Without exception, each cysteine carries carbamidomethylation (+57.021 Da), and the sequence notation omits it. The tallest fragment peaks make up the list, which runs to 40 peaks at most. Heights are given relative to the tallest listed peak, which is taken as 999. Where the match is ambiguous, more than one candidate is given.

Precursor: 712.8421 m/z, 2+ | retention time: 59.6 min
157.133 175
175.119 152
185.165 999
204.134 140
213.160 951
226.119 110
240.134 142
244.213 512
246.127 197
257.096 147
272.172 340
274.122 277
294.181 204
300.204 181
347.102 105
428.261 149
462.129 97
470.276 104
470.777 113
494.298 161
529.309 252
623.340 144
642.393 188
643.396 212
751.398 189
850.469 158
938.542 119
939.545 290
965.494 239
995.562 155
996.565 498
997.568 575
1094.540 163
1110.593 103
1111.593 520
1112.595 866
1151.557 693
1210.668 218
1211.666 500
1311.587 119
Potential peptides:
1. LCGEDVQESIFK, probability 99%
Mods: only the fixed ones
Calculated mass: 1423.6653 Da
Precursor mass error: +3.0 ppm
Cleavages seen: 9 of 11
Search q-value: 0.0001
Observed mass: 1423.670 Da
Ions assigned: 294.181 [y_2], 494.298 [y_4], 623.340 [y_5], 751.398 [y_6], 850.469 [y_7], 965.494 [y_8], 1094.540 [y_9], 1151.557 [y_10], 1311.587 [y_11], 274.122 [b_2], 246.127 [a_2], 347.102 [internal CGE], 462.129 [internal CGED]
Apparently also in the isolation window: VLVDGPQAITGVPR, 2+, precursor 711.41. Ions: 175.119 [y_1], 213.160 [b_2], 272.172 [y_2], 428.261 [y_4], 529.309 [y_5], 642.393 [y_6], 938.542 [y_9], 995.562 [y_10], 1110.593 [y_11]

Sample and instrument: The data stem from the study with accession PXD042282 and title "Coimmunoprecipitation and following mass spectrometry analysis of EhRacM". The specimen is from Entamoeba histolytica HM-1:IMSS. Sample conditions: strain: HM-1:IMSS; material: trophozoites; genotype: empty vector (pEhEx-HA mock); treatment: DSP crosslinking; medium: BIS medium; extract: anti-HA co-immunoprecipitation eluate. Protease used: trypsin. The peptides were measured on Orbitrap Fusion Lumos.